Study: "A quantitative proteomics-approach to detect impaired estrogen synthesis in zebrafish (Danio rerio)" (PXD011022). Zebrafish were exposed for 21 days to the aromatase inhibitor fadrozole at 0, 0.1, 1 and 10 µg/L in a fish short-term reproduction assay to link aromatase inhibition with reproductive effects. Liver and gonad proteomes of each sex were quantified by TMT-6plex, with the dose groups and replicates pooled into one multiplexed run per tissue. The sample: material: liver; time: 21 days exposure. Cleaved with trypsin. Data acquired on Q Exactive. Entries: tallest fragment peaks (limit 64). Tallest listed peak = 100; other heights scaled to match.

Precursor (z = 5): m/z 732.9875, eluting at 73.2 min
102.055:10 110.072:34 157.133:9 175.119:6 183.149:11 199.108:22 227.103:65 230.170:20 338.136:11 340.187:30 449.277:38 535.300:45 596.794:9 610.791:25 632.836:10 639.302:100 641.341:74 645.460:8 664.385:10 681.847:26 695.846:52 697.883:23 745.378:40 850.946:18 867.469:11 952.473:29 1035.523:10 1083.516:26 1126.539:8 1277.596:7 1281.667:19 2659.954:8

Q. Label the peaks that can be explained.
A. 102.055: imm. E, 110.072: imm. H, 175.119: y1, 199.108: int. EP-CO, 227.103: int. EP, 230.170: whole tag, 340.187: int. PEI, 449.277: y5++, 535.300: y7++, 610.791: b8++, 639.302: b9++, 641.341: y9++, 645.460: y3, 664.385: b4, 695.846: b10++, 697.883: y10++, 745.378: b11++, 867.469: y13++, 952.473: b6, 1083.516: b7, 1277.596: b9, 1281.667: y9

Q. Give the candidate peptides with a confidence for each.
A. [TMT6plex]-YASIC[Carbamidomethyl]QMHGIVPIVEPEILPDGDHDLK[TMT6plex]R (confident, 99%)